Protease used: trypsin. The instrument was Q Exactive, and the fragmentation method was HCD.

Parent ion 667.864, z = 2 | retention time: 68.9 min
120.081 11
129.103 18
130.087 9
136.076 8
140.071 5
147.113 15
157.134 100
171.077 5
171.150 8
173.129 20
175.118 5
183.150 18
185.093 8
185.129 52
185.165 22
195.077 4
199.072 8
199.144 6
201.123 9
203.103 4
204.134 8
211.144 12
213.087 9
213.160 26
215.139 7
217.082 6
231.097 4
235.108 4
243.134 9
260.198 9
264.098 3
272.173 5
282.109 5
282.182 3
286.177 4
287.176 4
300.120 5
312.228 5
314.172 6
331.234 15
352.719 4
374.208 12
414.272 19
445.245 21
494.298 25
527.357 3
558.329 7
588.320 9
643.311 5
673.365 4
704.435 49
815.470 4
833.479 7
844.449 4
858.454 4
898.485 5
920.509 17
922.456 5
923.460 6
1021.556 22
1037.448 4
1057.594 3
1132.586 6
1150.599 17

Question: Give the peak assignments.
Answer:
- y1+, 147.11
- y2+, 260.20
- y3+, 331.23
- y4+, 494.30
- y6+, 704.44
- y6++, 352.72
- y7+, 833.48
- y8+, 920.51
- y9+, 1021.56
- y10+, 1150.60
- b2+, 185.13
- b3+, 314.17
- y1-H2O+, 129.10
- y1-NH3+, 130.09
- y7-H2O+, 815.47
- y10-H2O+, 1132.59
- a2+, 157.13
- a3+, 286.18
- int PI-CO, 183.15
- int SE-H2O, 199.07
- int ET-CO, 203.10
- int PI, 211.14
- int ET-H2O, 213.09
- int LE-CO, 215.14
- int SE, 217.08
- int ET, 231.10
- int YA, 235.11
- int LE, 243.13
- int PIY, 374.21
- int PIYA, 445.25
- int PIYAL, 558.33
- Imm-Y, 136.08

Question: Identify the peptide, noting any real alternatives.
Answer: ALETSEPIYALK (prob. 0.99)